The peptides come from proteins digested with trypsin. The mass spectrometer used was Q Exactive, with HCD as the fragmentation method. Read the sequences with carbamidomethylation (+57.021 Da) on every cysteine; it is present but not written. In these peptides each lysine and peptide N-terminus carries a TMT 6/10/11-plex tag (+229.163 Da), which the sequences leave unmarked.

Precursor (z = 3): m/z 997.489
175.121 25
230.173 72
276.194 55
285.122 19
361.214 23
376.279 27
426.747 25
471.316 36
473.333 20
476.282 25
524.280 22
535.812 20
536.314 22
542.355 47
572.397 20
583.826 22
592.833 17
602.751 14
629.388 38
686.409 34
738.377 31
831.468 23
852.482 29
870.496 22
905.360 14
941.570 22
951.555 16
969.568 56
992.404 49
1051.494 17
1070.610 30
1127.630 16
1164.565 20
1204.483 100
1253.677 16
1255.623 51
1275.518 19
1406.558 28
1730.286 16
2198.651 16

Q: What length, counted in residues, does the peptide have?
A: The peptide is 27 residues long.

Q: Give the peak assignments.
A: 1204.48 (y10); 230.17 (cleaved tag); 969.57 (b8); 992.40 (y8); 542.36 (b3); 629.39 (b4); 471.32 (b2); 686.41 (b5); 1070.61 (b9); 852.48 (b7-18); 1406.56 (y12); 175.12 (y1); 870.50 (b7); 941.57 (a8); 1275.52 (y11); 1253.68 (b12-18); 1127.63 (b10); 951.56 (b8-18); 602.75 (y10^2); 905.36 (y7)

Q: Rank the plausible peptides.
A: QIASGPSVTGGSITVMAPDSCSPCQ[Deamidated]PR - fairly high

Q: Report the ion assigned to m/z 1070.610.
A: m/z 1070.610: b9, the first 9 residues (QIASGPSVT), charge 1+.

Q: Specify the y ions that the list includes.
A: y1, y7, y8, y10, y11 and y12.

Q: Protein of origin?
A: Keratin, type II cuticular 87 (Krt87, Q6IMF0, Mus musculus), residues 454 to 480.